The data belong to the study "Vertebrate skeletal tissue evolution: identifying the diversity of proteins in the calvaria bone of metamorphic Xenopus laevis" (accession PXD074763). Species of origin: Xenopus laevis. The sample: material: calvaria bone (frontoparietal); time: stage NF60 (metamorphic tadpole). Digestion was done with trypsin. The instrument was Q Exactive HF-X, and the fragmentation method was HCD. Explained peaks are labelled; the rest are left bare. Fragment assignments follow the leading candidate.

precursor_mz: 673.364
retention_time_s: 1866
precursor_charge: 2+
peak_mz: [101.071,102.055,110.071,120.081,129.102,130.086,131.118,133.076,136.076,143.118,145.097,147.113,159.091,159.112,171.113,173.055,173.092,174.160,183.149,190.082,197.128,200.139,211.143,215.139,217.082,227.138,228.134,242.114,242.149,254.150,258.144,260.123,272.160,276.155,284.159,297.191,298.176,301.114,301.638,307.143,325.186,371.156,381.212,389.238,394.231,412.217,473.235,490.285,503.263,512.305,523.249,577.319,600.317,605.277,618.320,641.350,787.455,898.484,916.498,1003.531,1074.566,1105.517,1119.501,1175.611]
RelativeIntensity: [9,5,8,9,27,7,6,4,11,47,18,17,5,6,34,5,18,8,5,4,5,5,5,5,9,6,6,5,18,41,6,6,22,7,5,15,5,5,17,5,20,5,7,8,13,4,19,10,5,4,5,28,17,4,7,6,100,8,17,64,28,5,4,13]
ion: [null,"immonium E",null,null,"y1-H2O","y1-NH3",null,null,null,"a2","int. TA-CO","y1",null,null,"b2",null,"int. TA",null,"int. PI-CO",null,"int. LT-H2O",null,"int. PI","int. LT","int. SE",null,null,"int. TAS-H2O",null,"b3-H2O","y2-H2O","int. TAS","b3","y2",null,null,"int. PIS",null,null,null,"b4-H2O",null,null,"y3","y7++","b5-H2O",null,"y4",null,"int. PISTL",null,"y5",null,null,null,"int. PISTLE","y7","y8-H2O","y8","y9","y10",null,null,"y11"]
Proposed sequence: GLTASEPISTLEK
Confidence: 99%
Calculated monoisotopic mass: 1344.7137 Da
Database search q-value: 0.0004
Measured neutral mass: 1344.713 Da